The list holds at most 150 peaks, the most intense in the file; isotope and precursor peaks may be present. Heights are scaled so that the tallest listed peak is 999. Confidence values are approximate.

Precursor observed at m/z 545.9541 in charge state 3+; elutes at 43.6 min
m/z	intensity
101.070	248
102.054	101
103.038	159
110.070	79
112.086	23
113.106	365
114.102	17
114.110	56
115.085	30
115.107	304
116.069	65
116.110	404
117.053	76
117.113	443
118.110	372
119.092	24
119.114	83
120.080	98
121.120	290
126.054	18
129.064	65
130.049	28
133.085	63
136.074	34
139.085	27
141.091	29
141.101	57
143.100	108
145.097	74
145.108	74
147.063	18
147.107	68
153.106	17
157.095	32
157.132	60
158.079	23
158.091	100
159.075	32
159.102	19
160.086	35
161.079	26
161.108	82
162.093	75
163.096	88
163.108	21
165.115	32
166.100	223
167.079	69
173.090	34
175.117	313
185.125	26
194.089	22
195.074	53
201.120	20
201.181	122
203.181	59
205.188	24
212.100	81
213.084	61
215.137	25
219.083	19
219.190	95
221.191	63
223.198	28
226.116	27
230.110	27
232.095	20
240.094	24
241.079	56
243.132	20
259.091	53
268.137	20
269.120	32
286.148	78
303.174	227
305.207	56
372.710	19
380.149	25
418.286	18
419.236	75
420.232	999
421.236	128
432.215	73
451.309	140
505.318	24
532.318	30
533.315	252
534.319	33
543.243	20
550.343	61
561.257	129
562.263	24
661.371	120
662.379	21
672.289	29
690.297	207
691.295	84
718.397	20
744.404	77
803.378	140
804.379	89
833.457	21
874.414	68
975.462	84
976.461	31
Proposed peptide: (+304.21)-DIQTALEEEQR
Chance of being right: 0.99
Modifications: an iTRAQ 8-plex tag on the N-terminus
Molecular formula: C61[13C]7H114N19[15N]O26
Theoretical neutral mass: 1634.8418 Da
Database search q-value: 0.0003
Neutral mass: 1634.840 Da
Marked peaks:
- 101.070: imm Q
- 102.054: imm E
- 112.086: imm R-NH3
- 113.106: tag reporter
- 114.102: tag reporter
- 114.110: tag reporter
- 115.107: tag reporter
- 116.110: tag reporter
- 117.113: tag reporter
- 118.110: tag reporter
- 119.114: tag reporter
- 121.120: tag reporter
- 145.097: int TA-CO
- 157.132: int AL-CO
- 158.091: y1-NH3+
- 173.090: int TA
- 175.117: y1+
- 185.125: int AL
- 212.100: int QT-H2O
- 215.137: int LE-CO
- 230.110: int QT
- 241.079: int EE-H2O
- 243.132: int LE
- 259.091: int EE
- 286.148: y2-NH3+
- 303.174: y2+
- 305.207: intact tag
- 420.232: b1+
- 421.236: b1+ M+1
- 432.215: y3+
- 505.318: a2+
- 533.315: b2+
- 534.319: b2+ M+1
- 543.243: y4-H2O+
- 561.257: y4+
- 562.263: y4+ M+1
- 661.371: b3+
- 662.379: b3+ M+1
- 672.289: y5-H2O+
- 690.297: y5+
- 691.295: y5+ M+1
- 744.404: b4-H2O+
- 803.378: y6+
- 804.379: y6+ M+1
- 833.457: b5+
- 874.414: y7+
- 975.462: y8+
- 976.461: y8+ M+1

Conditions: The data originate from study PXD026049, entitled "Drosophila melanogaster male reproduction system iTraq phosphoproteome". Taxon: Drosophila melanogaster. The study asks how Wolbachia (wMel) infection changes the phosphoproteome of the male reproductive system of Drosophila melanogaster, in relation to spermatogenesis. Male reproductive systems from Wolbachia-infected flies and uninfected (Wolbachia-free) flies were compared in three biological replicates each using iTRAQ labelling and phosphopeptide enrichment. Male reproductive systems (testis, accessory gland, ejaculatory duct and bulb) dissected; proteins extracted, digested, iTRAQ-labelled, phosphopeptides enriched with TiO2; LC-MS/MS on Q Exactive HF. The sample: material: male reproductive system (testis, accessory gland, ejaculatory duct, ejaculatory bulb); extract: TiO2 phosphopeptide enrichment; mixed conditions: Wolbachia wMel-infected and uninfected males, 3 replicates each. Cleaved with trypsin. Peptides were fragmented with HCD and the spectra were recorded on Q Exactive HF.